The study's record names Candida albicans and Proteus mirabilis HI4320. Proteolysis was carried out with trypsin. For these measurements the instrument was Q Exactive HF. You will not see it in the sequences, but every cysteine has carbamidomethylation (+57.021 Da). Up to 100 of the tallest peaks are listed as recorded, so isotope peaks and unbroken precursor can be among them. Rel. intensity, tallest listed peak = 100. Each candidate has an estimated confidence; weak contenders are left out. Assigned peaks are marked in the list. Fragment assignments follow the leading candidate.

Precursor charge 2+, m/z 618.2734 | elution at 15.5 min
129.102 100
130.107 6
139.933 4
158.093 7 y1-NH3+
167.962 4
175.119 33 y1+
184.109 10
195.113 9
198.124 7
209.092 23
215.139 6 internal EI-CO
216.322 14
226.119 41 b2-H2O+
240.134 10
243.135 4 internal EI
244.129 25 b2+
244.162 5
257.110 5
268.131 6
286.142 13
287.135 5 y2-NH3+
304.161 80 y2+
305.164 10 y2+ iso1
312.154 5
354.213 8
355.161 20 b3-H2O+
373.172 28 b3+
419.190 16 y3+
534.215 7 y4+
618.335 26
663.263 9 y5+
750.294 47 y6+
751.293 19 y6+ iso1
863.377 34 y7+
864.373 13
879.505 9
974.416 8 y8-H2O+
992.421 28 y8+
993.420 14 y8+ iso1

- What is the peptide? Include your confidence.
  DKEISEDDER - 99%

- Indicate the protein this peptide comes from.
  Ribosome-recycling factor (frr, B4F2D0, Proteus mirabilis), residues 145 to 154.

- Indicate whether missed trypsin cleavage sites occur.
  Number missed: 1, directly after K2.

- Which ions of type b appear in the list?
  b2 and b3.

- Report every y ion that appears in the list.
  y1, y2, y3, y4, y5, y6, y7 and y8.